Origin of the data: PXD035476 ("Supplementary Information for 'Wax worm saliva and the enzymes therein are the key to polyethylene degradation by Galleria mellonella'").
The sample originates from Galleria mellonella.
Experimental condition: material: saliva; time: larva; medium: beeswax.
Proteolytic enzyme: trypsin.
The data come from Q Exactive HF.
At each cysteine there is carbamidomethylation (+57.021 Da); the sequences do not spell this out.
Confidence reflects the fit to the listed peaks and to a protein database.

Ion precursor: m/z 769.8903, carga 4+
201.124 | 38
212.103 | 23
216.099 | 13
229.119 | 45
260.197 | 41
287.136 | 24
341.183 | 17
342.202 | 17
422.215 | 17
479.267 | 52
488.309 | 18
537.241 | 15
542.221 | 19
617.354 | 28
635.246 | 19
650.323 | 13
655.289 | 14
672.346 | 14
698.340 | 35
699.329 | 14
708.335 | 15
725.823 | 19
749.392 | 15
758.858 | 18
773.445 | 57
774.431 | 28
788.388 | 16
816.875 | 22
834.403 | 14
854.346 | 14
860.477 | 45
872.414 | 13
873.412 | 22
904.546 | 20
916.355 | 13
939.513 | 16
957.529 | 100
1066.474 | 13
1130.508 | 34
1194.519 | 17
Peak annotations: 260.20: y2+ | 488.31: y4+ | 617.35: y5+ | 773.45: y7+ | 860.48: y8+ | 957.53: y9+ | 479.27: y9++ | 229.12: b2+ | 342.20: b3+ | 939.51: y9-H2O+ | 201.12: a2+ | 212.10: internal PN | 341.18: internal PSGV | 422.22: internal INGH | 542.22: internal PNSNE
What it could be:
1. IDIPNSNECVDINGHLVTQPSGVELDLK: probable, 90%
Chemical formula: C131H214N36O47S
Cleavages seen: 8 of 27
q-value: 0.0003
From protein: Apolipophorin isoform X1 (LOC113521068, A0A6J1X726)
Residues: 1139-1166
Species: Galleria mellonella
Residues whose order the peaks leave open: I1-D2, P4-Q19, G22-V23, L25-D26, L27-K28